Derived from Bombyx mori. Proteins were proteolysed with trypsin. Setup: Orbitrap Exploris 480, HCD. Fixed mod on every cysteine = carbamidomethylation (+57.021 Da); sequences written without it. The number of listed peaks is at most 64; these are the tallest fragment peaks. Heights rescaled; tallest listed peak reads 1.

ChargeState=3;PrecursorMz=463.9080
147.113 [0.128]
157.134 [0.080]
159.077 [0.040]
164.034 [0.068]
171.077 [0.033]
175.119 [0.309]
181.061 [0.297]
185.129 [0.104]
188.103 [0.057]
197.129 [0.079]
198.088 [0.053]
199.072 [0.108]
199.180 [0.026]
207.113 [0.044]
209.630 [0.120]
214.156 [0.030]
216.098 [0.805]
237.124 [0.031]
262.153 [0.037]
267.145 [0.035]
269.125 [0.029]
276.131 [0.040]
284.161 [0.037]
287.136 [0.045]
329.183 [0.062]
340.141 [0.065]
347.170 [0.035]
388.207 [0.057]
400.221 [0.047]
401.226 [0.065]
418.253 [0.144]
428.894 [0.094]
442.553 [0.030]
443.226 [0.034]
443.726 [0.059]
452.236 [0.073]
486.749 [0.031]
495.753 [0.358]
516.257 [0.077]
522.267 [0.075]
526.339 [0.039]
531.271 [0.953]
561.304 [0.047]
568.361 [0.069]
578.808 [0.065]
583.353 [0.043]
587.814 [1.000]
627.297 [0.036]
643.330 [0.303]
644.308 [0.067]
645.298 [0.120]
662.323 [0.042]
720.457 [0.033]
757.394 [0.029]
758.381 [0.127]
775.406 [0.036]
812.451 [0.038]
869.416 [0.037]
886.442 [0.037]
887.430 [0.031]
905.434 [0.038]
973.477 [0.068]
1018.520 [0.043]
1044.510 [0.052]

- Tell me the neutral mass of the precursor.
  1388.702 Da [(m/z − 1.00728) × 3].

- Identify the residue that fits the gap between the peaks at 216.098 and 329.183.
  The residue mass of leucine or isoleucine (L/I) is 113.084, which matches the gap of 113.085.

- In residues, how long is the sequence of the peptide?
  The peptide has 12 residues.

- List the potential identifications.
  SQIASQLEDSRR (confident, 99%)

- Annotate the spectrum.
  157.134 -> int IA-CO, 159.077 -> int AS, 175.119 -> y1, 185.129 -> int IA, 188.103 -> a2, 198.088 -> b2-H2O, 199.072 -> b2-NH3, 209.630 -> y3 2+, 216.098 -> b2, 267.145 -> y4 2+, 269.125 -> int ASQ-H2O, 287.136 -> int ASQ, 329.183 -> b3, 388.207 -> y6 2+, 400.221 -> b4, 401.226 -> y3-NH3, 418.253 -> y3, 443.726 -> y7-NH3 2+, 452.236 -> y7 2+, 486.749 -> y8-H2O 2+, 495.753 -> y8 2+, 516.257 -> y4-NH3, 522.267 -> y9-H2O 2+, 531.271 -> y9 2+, 578.808 -> y10-H2O 2+, 587.814 -> y10 2+, 643.330 -> y11-NH3 2+, 644.308 -> y5-H2O, 645.298 -> y5-NH3, 662.323 -> y5, 757.394 -> y6-H2O, 758.381 -> y6-NH3, 775.406 -> y6, 886.442 -> y7-NH3, 973.477 -> y8-NH3, 1044.510 -> y9-NH3